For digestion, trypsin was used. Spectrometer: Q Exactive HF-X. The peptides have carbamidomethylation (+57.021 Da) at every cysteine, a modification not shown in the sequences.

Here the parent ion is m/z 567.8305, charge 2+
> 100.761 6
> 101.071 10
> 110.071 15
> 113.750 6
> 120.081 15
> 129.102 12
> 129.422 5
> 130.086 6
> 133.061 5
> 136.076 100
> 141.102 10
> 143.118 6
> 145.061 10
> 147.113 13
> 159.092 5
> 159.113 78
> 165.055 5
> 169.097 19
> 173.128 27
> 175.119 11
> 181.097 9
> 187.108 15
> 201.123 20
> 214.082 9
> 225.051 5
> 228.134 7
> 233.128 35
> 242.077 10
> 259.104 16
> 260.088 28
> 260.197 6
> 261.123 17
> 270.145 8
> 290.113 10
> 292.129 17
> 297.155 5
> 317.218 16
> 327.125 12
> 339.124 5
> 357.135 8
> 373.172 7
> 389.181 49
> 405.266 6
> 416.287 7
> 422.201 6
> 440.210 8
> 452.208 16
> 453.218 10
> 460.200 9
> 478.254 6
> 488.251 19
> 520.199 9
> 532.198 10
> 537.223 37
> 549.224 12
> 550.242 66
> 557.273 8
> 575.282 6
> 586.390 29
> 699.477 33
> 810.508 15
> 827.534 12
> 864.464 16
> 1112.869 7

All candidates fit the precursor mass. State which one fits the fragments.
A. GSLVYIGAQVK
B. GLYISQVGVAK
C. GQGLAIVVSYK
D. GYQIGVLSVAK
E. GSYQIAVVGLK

Candidate E.

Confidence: near certain
Explained peaks: [(147.11, "y1"), (260.20, "y2"), (317.22, "y3"), (416.29, "y4"), (586.39, "y6"), (699.48, "y7"), (827.53, "y8"), (145.06, "b2"), (129.10, "y1-H2O"), (130.09, "y1-NH3"), (810.51, "y8-NH3"), (290.11, "b3-H2O"), (101.07, "imm(Q)"), (136.08, "imm(Y)")]